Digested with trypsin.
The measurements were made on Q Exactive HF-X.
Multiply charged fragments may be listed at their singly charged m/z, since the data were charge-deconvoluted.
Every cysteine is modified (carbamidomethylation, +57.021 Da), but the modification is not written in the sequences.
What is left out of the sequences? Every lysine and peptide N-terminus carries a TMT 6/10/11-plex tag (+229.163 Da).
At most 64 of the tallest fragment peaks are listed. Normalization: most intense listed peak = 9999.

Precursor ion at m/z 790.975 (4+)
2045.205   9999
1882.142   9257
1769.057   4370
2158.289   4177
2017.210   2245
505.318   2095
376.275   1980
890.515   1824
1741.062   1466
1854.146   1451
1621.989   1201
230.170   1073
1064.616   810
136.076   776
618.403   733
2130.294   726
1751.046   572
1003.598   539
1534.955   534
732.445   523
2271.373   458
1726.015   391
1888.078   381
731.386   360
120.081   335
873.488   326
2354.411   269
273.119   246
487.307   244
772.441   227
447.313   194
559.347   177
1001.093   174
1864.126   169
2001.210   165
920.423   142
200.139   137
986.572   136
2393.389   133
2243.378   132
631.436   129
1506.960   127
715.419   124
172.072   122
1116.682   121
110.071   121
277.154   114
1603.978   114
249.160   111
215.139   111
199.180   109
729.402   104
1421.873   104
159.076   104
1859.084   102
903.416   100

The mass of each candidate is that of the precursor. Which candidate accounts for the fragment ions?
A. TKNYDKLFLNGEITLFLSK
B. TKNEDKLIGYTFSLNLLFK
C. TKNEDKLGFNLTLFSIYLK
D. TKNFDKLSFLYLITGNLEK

Choice D, TKNFDKLSFLYLITGNLEK.

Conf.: almost certain, 99%
Matched peaks:
mz,ion
376.275,y1
505.318,y2
618.403,y3
732.445,y4
890.515,y6
1003.598,y7
1116.682,y8
1064.616,b5
1421.873,b6
1534.955,b7
1621.989,b8
1769.057,b9
1882.142,b10
2045.205,b11
2158.289,b12
2271.373,b13
487.307,y2-H2O
715.419,y4-NH3
772.441,y5-NH3
873.488,y6-NH3
986.572,y7-NH3
1603.978,b8-H2O
1751.046,b9-H2O
1864.126,b10-H2O
2354.411,b14-H2O
1506.960,a7
1741.062,a9
1854.146,a10
2017.210,a11
2130.294,a12
2243.378,a13
159.076,internal TG
172.072,internal GN
215.139,internal IT
249.160,internal LY-CO
273.119,internal TGN
277.154,internal LY
120.081,imm F
136.076,imm Y
230.170,tag ion